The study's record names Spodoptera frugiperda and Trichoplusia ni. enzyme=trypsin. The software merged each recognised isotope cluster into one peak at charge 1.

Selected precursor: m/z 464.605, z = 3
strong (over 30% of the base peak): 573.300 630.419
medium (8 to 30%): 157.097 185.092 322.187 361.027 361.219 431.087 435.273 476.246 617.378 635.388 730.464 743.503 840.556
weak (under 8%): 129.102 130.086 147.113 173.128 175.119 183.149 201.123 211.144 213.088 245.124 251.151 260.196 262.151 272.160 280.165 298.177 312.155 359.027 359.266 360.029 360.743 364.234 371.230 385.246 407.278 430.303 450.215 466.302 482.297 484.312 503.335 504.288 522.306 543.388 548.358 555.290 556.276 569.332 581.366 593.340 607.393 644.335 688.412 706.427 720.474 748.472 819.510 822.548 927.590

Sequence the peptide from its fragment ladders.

For precursor m/z 464.605 and charge 3+: neutral mass 1390.793 Da.

y-ion ladder, read starting at the C-terminus, from H2O plus a proton (19.018):
y1 175.119: +156.101 = R
y2 262.151: +87.032 = S
y3 361.219: +99.068 = V
y4 476.246: +115.027 = D
y5 573.300: +97.054 = P
y6 644.335: +71.035 = A
Remaining mass between the last y ion and MH+: 747.47 = an unassigned stretch

b fragments, read from the N-terminus, starting with one proton (1.007):
b? 322.187: +321.180 = an unassigned stretch
b? 435.273: +113.086 = L/I
b? 548.358: +113.085 = L/I
b? 635.388: +87.030 = S
b? 748.472: +113.084 = L/I
b? 819.510: +71.038 = A

Partial sequence: [321.180 Da]LLSLAPDVSR. Leu and Ile weigh the same, so both are written L.

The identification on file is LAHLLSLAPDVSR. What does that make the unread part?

LAH accounts for the 321.180 gap (calc. 321.180).
Calculated mass 1390.793 Da; observed 1390.793 Da.

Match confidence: 99%
What each peak is:
int. LS-CO	173.128
y1	175.119
int. PD-CO	185.092
int. LS	201.123
int. PD	213.088
y2-NH3	245.124
int. HL	251.151
y2	262.151
int. SLA	272.160
int. PDV	312.155
b3	322.187
y3	361.219
int. HLL	364.234
int. LSLA	385.246
a4	407.278
b4	435.273
y4	476.246
b5	548.358
y5-H2O	555.290
y5-NH3	556.276
y5	573.300
a6	607.393
b6-H2O	617.378
b6	635.388
y6	644.335
a7	720.474
b7-H2O	730.464
b7	748.472
b8	819.510